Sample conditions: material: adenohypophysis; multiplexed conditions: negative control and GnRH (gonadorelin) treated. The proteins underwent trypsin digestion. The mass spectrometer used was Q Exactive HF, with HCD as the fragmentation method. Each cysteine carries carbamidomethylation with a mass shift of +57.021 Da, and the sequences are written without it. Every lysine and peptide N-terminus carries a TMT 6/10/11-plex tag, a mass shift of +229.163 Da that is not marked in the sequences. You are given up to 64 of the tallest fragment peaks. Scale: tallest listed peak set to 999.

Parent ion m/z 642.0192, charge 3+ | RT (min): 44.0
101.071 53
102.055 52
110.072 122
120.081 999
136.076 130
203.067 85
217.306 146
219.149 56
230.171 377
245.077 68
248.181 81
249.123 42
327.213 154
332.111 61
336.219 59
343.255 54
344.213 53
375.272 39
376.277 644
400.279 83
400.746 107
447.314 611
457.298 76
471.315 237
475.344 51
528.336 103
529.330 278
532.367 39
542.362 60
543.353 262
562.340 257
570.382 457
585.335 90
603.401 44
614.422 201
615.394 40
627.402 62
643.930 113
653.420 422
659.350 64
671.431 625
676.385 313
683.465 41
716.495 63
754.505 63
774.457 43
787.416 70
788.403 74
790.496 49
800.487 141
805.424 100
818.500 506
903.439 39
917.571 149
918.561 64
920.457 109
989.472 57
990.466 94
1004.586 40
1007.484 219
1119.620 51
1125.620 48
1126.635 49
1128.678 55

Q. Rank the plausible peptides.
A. GLAVTFVSDENDAK
Estimated confidence: near certain, 99%

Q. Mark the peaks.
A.
102.055 → imm(E)
120.081 → imm(F)
203.067 → SD internal
230.171 → whole tag
245.077 → DE internal
249.123 → TF internal
332.111 → SDE internal
376.277 → y1
400.279 → b2
447.314 → y2
471.315 → b3
562.340 → y3
570.382 → b4
653.420 → b5-18
659.350 → y4-17
671.431 → b5
676.385 → y4
787.416 → y5-18
788.403 → y5-17
800.487 → b6-18
805.424 → y5
818.500 → b6
903.439 → y6-17
917.571 → b7
920.457 → y6
989.472 → y7-18
990.466 → y7-17
1007.484 → y7
1119.620 → b9

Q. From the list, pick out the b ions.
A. b2, b3, b4, b5, b6, b7 and b9.

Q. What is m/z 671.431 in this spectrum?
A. The peak at m/z 671.431 is assigned to b5, which represents the first 5 residues (GLAVT), charge 1+.